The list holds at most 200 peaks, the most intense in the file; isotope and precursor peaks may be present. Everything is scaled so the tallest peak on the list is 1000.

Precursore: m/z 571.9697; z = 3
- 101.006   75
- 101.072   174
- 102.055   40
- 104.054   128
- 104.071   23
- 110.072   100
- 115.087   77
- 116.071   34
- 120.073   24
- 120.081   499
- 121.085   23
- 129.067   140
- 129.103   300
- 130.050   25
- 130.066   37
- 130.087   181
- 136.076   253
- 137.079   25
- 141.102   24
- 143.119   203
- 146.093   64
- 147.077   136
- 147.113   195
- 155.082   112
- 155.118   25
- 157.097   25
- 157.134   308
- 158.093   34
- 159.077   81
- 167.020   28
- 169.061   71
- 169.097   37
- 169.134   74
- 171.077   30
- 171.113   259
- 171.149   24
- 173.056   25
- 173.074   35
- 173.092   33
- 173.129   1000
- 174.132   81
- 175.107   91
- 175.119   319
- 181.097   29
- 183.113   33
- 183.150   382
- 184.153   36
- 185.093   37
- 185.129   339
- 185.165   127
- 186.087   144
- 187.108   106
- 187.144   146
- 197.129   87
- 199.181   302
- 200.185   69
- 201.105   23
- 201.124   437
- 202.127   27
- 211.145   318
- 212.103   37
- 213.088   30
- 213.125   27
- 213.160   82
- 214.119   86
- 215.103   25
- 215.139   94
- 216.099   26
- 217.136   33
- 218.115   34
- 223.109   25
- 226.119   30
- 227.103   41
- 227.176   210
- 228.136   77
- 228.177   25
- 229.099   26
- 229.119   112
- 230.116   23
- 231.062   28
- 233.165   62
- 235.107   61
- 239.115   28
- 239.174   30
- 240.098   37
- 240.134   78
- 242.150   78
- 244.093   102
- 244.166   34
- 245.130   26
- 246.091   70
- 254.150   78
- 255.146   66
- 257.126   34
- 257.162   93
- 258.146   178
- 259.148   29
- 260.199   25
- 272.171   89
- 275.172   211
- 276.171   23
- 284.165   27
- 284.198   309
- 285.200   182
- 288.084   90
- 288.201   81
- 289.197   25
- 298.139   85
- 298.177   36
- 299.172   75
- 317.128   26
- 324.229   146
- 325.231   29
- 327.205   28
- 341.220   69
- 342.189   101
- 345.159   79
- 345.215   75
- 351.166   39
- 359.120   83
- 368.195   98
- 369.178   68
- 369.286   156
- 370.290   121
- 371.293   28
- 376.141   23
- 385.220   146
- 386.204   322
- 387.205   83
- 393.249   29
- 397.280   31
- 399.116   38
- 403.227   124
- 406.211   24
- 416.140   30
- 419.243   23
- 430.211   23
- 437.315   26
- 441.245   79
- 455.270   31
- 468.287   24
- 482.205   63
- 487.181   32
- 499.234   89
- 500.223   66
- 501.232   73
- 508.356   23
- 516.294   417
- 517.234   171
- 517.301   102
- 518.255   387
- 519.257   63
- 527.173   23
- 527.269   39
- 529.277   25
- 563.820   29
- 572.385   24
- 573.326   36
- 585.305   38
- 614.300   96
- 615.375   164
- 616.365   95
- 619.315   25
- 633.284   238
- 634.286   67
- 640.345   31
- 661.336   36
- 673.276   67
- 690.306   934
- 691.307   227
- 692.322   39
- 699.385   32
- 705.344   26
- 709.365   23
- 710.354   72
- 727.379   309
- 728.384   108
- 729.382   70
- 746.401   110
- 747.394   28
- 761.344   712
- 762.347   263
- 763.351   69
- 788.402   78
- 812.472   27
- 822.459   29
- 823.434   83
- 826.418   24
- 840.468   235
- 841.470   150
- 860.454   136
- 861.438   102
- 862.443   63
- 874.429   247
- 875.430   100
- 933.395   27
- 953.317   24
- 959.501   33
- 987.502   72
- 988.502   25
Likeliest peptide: SLGQMPIIIAGN(+0.98)DQQK
Confidence: 99%
PTMs: deamidation on N12 | Calculated monoisotopic mass: 1712.8767 Da | Intensity explained: 61% | Bond coverage: 13 of 15 | Source protein: Medium-chain specific acyl-CoA dehydrogenase, mitochondrial (ACADM, P11310) | Taxon: Homo sapiens | Neutral mass: 1712.887 Da
Peak annotations: y(1) (147.113); y(2) (275.172); y(3) (403.227); y(4) (518.255); y(5) (633.284); y(6) (690.306); y(7) (761.344); y(8) (874.429); y(9) (987.502); b(2) (201.124); b(3) (258.146); b(4) (386.204); b(6) (614.300); b(7) (727.379); b(8) (840.468); y(1)-H2O (129.103); y(1)-NH3 (130.087); y(2)-H2O (257.162); y(3)-H2O (385.220); y(4)-NH3 (501.232); y(6)-NH3 (673.276); b(2)-H2O (183.113); b(3)-H2O (240.134); b(4)-H2O (368.195); b(4)-NH3 (369.178); b(5)-H2O (499.234); b(5)-NH3 (500.223); b(7)-H2O (709.365); b(7)-NH3 (710.354); b(8)-H2O (822.459); b(8)-NH3 (823.434); a(2) (173.129); a(7) (699.385); a(8) (812.472); internal AG (129.067); internal LG-CO (143.119); internal IA-CO (157.134); internal GQ-CO (158.093); internal LG (171.113); internal GN(+0.98) (173.056); internal PI-CO (183.150); internal IA (185.129); internal GQ (186.087); internal II-CO (199.181); internal MP-CO (201.105); internal PI (211.145); internal DQ-CO (216.099); internal II (227.176); internal MP (229.099); internal N(+0.98)D (231.062); internal IAG (242.150); internal DQ (244.093); internal QQ (257.126); internal GN(+0.98)D (288.084); internal LGQ (299.172); internal GQM (317.128); internal PII (324.229); internal N(+0.98)DQ (359.120); internal GN(+0.98)DQ (416.140); internal LGQM (430.211); internal PIII (437.315); internal MPII (455.270); internal N(+0.98)DQQ (487.181); imm(Q) (101.072); imm(M) (104.054); a(2) 13C (174.132); internal PI-CO 13C (184.153); internal II-CO 13C (200.185); b(2) 13C (202.127); internal II 13C (228.177); b(3) 13C (259.148); internal PII 13C (325.231); b(4) 13C (387.205); y(4) 13C (519.257); y(5) 13C (634.286); y(6) 13C (691.307); b(7) 13C (728.384); b(7) 13C2 (729.382); y(7) 13C (762.347); y(7) 13C2 (763.351); b(8) 13C (841.470); y(8) 13C (875.430); y(9) 13C (988.502)

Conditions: The sample analysed here came from Homo sapiens. Sample conditions: method: Q Exactive, LC-MS/MS. Frag. method: HCD.